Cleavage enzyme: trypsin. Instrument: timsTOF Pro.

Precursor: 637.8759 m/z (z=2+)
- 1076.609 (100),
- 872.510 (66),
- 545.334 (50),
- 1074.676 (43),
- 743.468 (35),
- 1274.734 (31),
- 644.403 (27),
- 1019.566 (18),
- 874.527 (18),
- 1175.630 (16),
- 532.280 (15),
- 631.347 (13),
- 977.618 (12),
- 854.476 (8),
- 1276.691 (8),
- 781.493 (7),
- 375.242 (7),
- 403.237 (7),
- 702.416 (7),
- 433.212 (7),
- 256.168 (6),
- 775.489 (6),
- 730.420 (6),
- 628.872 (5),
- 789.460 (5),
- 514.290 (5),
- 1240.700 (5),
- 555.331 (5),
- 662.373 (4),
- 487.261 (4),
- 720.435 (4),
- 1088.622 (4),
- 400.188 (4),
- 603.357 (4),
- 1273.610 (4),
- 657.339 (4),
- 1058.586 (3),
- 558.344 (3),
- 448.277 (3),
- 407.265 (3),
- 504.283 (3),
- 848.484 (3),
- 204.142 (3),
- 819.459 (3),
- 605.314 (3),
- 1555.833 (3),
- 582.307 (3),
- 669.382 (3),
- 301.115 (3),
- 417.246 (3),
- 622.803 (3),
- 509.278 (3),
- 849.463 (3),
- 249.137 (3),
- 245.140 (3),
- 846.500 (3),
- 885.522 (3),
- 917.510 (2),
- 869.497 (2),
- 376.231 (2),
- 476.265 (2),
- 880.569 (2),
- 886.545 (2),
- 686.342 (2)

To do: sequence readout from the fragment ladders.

For the precursor at m/z 637.8759 in charge state 2+, the neutral mass is 1273.737 Da.

Starting from water plus a proton (19.018), the y series reads from the C-terminus:
y(n) 448.277: +429.259 = a gap that this step does not resolve
y(n) 545.334: +97.057 = P
y(n) 644.403: +99.069 = V
y(n) 743.468: +99.065 = V
y(n) 872.510: +129.042 = E
y(n) 1076.609: +204.099 = a gap that could be F + G
Remaining mass between the last y ion and MH+: 198.14 = a gap consistent with V + V

b ions read from the N-terminal end; the starting point is a proton (1.007):
b(n) 256.168: +255.161 = a gap that could be R + V
b(n) 403.237: +147.069 = F
b(n) 532.280: +129.043 = E
b(n) 631.347: +99.067 = V
b(n) 730.420: +99.073 = V

Joining the ladders at b 256.168 and y 1076.609: 57.03 = G

Together the steps give {198.14}GFEVVP{429.259}, with each open stretch written as its mass.

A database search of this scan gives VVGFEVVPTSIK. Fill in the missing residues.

VV accounts for the 198.14 gap (calc. 198.137).
TSIK accounts for the 429.259 gap (calc. 429.259).
The whole peptide comes to 1273.728 Da, against 1273.737 measured.

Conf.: confident, 99%
Peak annotations: 256.168 (b3) | 375.242 (a4) | 403.237 (b4) | 433.212 (internal-VGFE) | 448.277 (y4) | 504.283 (a5) | 532.280 (b5) | 545.334 (y5) | 603.357 (a6) | 628.872 (prec-H2O++) | 631.347 (b6) | 644.403 (y6) | 730.420 (b7) | 743.468 (y7) | 872.510 (y8) | 1058.586 (y10-H2O) | 1076.609 (y10)